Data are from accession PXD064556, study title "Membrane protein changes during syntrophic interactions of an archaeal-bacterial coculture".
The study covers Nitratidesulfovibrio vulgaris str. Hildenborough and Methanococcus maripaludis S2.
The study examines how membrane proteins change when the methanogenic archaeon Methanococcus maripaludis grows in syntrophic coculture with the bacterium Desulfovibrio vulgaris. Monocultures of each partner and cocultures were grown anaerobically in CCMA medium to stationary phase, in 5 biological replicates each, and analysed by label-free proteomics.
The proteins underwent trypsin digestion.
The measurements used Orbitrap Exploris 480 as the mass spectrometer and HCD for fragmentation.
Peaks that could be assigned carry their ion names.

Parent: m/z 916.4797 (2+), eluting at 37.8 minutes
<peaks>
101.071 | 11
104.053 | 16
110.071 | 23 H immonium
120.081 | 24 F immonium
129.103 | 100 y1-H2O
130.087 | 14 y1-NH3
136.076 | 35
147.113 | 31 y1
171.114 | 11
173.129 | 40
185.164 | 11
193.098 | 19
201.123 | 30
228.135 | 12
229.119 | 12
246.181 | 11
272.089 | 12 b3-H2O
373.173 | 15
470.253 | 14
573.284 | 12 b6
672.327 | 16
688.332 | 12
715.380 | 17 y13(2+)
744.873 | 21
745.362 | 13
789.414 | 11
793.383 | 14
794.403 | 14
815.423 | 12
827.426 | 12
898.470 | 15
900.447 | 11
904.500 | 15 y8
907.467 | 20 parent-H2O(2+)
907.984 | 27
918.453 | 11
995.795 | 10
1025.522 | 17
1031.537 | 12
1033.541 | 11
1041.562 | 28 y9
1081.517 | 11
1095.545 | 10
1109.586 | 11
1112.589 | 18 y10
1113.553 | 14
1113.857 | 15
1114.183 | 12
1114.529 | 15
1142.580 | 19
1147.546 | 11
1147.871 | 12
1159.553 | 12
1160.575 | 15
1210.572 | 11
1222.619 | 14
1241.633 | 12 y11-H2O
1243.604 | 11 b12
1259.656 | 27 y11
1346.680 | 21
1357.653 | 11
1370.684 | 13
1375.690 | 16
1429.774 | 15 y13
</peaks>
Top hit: DSSIGLFAHDISIDTLK [45%]; alternatively DSSIGLFAHDISLDTLK [45%]
Neutral mass: 1830.945 Da